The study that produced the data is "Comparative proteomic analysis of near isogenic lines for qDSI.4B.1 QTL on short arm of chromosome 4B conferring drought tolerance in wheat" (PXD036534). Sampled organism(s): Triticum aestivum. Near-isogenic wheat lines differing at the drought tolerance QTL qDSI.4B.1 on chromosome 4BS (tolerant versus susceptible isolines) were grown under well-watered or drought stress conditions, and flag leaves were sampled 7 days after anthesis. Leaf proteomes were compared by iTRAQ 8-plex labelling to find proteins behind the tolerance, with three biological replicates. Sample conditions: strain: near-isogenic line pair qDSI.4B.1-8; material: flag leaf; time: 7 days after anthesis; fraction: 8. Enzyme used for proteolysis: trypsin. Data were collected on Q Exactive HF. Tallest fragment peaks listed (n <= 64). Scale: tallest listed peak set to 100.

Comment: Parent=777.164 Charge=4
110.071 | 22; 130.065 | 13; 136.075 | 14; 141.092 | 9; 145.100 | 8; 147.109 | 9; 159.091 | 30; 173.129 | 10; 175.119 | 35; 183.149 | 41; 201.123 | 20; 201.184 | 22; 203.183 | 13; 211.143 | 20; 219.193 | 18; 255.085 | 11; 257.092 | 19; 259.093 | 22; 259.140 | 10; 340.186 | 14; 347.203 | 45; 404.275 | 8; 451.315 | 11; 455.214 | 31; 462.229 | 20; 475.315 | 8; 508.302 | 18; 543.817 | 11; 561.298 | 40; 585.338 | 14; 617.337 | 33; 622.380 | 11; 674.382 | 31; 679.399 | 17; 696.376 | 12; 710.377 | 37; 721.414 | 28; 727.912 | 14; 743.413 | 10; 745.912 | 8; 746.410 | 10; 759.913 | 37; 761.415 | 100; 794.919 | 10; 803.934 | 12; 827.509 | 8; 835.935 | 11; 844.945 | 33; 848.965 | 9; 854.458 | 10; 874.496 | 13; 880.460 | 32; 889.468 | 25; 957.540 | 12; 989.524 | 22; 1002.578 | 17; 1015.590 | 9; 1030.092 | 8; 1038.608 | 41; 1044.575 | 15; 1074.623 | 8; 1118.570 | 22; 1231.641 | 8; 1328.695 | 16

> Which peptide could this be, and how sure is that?
1) [iTRAQ8plex]-YK[iTRAQ8plex]DAM[Oxidation]WVSTAPIEDISLVDATR (99%)

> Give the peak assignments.
y7 761.415 | y3 347.203 | internal-PI-28 183.149 | y5 561.298 | b7^2 759.913 | b6^2 710.377 | y1 175.119 | b9-18^2 844.945 | b5^2 617.337 | b10-18^2 880.460 | y6 674.382 | internal-PIED 455.214 | immonium W 159.091 | b10^2 889.468 | y10 1118.570 | y9 989.524 | internal-PI 211.143 | y4 462.229 | internal-IS 201.123 | b3^2 508.302 | y12 1328.695 | immonium Y 136.075 | internal-PIE 340.186 | y8 874.496 | b4^2 543.817 | y2-17 259.140 | b8-17^2 794.919 | internal-IS-28 173.129 | y7-18 743.413 | b3 1015.590 | y11 1231.641